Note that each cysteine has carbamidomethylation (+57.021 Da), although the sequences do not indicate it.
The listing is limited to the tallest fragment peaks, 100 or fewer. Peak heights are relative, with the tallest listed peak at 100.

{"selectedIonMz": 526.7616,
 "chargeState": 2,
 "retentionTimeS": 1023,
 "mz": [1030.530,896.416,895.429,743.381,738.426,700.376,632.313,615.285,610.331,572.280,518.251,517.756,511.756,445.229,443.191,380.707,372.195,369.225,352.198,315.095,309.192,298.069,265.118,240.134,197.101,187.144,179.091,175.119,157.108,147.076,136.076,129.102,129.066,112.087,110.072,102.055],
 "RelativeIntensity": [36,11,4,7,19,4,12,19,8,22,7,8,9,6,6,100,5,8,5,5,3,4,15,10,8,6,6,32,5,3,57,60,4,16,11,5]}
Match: YEKPGSPPR + a sodium ion in place of a proton (+21.982 Da) (site open), 0.90
Protein match: Fibronectin (FN1, Q28377) | Location: 2028-2036 | Organism: Equus caballus | Observed mass: 1051.509 Da
Interpreted peaks:
- 112.087: immonium R-NH3
- 136.076: immonium Y
- 157.108: y1-H2O
- 175.119: y1
- 315.095: b2
- 352.198: y3-NH3
- 369.225: y3
- 443.191: b3
- 445.229: y8^2
- 517.756: precursor-H2O^2
- 518.251: precursor-NH3^2
- 610.331: y6
- 738.426: y7

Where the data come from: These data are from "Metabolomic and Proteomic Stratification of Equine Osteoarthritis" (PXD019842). Sample origin: Equus caballus. Recorded for this sample: material: synovial fluid; extract: native (no depletion). Digestion protease: trypsin. The mass spectrometer used for acquisition was Q Exactive.